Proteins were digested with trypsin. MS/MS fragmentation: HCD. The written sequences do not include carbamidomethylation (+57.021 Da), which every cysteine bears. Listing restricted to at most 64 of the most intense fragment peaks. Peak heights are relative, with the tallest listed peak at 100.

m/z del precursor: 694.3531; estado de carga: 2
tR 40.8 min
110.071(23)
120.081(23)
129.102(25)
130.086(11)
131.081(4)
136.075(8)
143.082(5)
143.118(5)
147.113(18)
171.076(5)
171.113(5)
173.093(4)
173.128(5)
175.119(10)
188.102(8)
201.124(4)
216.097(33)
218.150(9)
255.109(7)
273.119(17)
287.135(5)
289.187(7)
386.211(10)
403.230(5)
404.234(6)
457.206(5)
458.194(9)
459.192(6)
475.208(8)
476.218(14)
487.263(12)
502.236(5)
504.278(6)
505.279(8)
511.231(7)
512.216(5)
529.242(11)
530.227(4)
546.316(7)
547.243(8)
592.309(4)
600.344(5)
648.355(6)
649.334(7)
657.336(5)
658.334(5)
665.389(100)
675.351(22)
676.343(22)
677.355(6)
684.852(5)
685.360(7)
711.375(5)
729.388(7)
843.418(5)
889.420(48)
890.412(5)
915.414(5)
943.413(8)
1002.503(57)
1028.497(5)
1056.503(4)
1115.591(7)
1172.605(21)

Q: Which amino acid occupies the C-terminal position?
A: R, arginine.

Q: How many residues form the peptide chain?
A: A total of 13 residues.

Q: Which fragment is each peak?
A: y1 175.12 | y5 487.26 | y6 600.34 | y7 729.39 | y8 889.42 | y9 1002.50 | y10 1115.59 | y11 1172.61 | b2 216.10 | b3 273.12 | y7-H2O 711.38 | b3-H2O 255.11 | a2 188.10

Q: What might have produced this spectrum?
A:
  NTGIICT(fo)IGPASR, probability 90%

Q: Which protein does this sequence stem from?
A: Pyruvate kinase PKM (PKM, P14618, Homo sapiens), residues 44 to 56 (other genes whose proteins hold it: 1).

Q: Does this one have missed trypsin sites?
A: None.